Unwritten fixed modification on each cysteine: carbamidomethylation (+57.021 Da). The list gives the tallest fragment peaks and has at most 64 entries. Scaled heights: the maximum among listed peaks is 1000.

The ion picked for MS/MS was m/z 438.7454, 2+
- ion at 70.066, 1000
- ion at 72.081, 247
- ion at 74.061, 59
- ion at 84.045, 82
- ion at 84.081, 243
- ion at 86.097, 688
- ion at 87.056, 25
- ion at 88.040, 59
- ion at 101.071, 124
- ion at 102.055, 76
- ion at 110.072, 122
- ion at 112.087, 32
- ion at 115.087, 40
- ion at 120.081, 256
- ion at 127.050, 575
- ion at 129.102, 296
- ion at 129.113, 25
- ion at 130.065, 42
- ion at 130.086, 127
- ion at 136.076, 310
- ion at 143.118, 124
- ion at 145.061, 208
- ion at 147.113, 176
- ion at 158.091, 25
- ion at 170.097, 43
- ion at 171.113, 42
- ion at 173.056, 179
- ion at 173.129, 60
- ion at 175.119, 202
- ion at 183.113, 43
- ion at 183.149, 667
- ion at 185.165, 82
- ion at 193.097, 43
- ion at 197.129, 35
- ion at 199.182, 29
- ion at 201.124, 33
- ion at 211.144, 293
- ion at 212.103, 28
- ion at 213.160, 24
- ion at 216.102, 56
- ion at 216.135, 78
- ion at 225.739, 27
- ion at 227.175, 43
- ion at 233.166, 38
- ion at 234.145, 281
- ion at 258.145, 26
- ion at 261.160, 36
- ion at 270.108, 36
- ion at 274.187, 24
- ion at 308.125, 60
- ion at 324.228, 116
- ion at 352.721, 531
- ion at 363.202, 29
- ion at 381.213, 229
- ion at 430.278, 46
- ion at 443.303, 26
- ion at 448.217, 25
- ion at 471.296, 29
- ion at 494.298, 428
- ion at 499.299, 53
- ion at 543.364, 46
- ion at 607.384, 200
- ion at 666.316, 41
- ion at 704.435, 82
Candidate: GDPILFSK
How sure: near certain
PTMs: none
Monoisotopic mass: 875.4753 Da
Share of listed intensity explained: 68%
Bonds covered: 6 of 7
Protein: Probable acetyl-CoA acetyltransferase (OGH68_25190, A0ABY6IBR1)
Protein positions: 214-221
Fragment assignments: 70.07 Imm-P, 84.08 Imm-K-NH3, 86.10 Imm-L/I, 88.04 Imm-D, 120.08 Imm-F, 129.10 y1-H2O+, 130.09 y1-NH3+, 145.06 a2+, 147.11 y1+, 173.06 b2+, 183.15 int PI-CO, 199.18 int IL-CO, 211.14 int PI, 216.14 y2-H2O+, 227.18 int IL, 233.17 int LF-CO, 234.15 y2+, 261.16 int LF, 270.11 b3+, 324.23 int PIL, 352.72 y6++, 363.20 y3-H2O+, 381.21 y3+, 471.30 int PILF, 494.30 y4+, 607.38 y5+, 704.44 y6+

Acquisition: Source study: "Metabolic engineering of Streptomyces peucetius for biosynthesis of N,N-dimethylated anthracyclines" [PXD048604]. organism=Streptomyces peucetius subsp. caesius. Cleavage enzyme: trypsin. How were the spectra acquired? On Q Exactive HF, using HCD.